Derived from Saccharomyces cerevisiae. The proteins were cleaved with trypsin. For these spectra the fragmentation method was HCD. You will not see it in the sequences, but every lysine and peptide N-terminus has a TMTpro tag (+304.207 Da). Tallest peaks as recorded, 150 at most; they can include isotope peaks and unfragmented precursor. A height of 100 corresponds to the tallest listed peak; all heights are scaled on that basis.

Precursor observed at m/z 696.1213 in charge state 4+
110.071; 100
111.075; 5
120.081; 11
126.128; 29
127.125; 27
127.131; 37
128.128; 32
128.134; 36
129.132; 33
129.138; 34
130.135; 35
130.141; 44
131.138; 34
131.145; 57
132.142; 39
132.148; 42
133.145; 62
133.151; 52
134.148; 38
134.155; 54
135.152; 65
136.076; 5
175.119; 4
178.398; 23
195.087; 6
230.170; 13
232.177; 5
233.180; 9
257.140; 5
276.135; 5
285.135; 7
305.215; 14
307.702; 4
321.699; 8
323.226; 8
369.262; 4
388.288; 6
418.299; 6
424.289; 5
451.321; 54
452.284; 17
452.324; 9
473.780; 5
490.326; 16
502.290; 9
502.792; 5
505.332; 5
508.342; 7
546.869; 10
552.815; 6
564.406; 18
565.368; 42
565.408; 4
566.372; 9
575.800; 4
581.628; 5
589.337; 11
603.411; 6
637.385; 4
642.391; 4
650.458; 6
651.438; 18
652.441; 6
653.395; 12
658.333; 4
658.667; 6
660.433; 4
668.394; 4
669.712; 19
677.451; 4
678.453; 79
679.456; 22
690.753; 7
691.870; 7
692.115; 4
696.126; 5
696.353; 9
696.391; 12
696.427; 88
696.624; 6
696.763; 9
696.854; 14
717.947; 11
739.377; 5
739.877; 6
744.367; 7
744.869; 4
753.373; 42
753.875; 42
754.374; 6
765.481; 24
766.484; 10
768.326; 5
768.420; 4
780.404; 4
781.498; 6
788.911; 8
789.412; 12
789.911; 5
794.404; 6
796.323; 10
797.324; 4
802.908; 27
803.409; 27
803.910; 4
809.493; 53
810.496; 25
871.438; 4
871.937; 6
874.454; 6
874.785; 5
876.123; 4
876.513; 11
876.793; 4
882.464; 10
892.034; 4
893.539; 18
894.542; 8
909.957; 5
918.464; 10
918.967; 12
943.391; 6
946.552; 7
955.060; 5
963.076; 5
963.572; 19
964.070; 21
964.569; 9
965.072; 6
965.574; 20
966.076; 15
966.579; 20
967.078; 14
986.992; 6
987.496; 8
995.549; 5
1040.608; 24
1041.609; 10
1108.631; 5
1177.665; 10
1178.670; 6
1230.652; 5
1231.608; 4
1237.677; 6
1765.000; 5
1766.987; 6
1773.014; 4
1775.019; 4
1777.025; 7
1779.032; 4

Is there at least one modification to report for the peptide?
No.

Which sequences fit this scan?
FLLMHGTGDDNVHFQNSLK - very high, 99%

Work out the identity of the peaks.
110.071 is imm H | 111.075 is imm H iso1 | 120.081 is imm F | 126.128 is reporter ion | 127.125 is reporter ion | 127.131 is reporter ion | 128.128 is reporter ion | 128.134 is reporter ion | 129.132 is reporter ion | 129.138 is reporter ion | 130.135 is reporter ion | 130.141 is reporter ion | 131.138 is reporter ion | 131.145 is reporter ion | 132.142 is reporter ion | 132.148 is reporter ion | 133.145 is reporter ion | 133.151 is reporter ion | 134.148 is reporter ion | 134.155 is reporter ion | 135.152 is reporter ion | 195.087 is internal HG | 257.140 is internal HF-CO | 276.135 is internal FQ | 285.135 is internal HF | 305.215 is cleaved tag | 424.289 is a1 | 451.321 is y1 | 452.284 is b1 | 452.324 is y1 iso1 | 473.780 is b5 2+ | 502.290 is b6 2+ | 502.792 is b6 2+ iso1 | 552.815 is b7 2+ | 564.406 is y2 | 565.368 is b2 | 565.408 is y2 iso1 | 566.372 is b2 iso1 | 589.337 is y7 2+ | 650.458 is a3 | 651.438 is y3 | 652.441 is y3 iso1 | 658.333 is y15 3+ | 658.667 is y15 3+ iso1 | 678.453 is b3 | 679.456 is b3 iso1 | 691.870 is p-NH3 4+ | 692.115 is p-NH3 4+ iso1 | 696.126 is p 4+ | 744.367 is b11-H2O 2+ | 744.869 is b11-H2O 2+ iso1 | 753.373 is b11 2+ | 753.875 is b11 2+ iso1 | 754.374 is b11 2+ iso2 | 765.481 is y4 | 766.484 is y4 iso1 | 781.498 is a4 | 802.908 is b12 2+ | 803.409 is b12 2+ iso1 | 803.910 is b12 2+ iso2 | 809.493 is b4 | 810.496 is b4 iso1 | 871.438 is b13 2+ | 871.937 is b13 2+ iso1 | 876.513 is y5-NH3 | 893.539 is y5 | 894.542 is y5 iso1 | 909.957 is y14-NH3 2+ | 918.464 is y14 2+ | 918.967 is y14 2+ iso1 | 946.552 is b5 | 986.992 is y15 2+ | 987.496 is y15 2+ iso1 | 1040.608 is y6 | 1041.609 is y6 iso1 | 1177.665 is y7 | 1178.670 is y7 iso1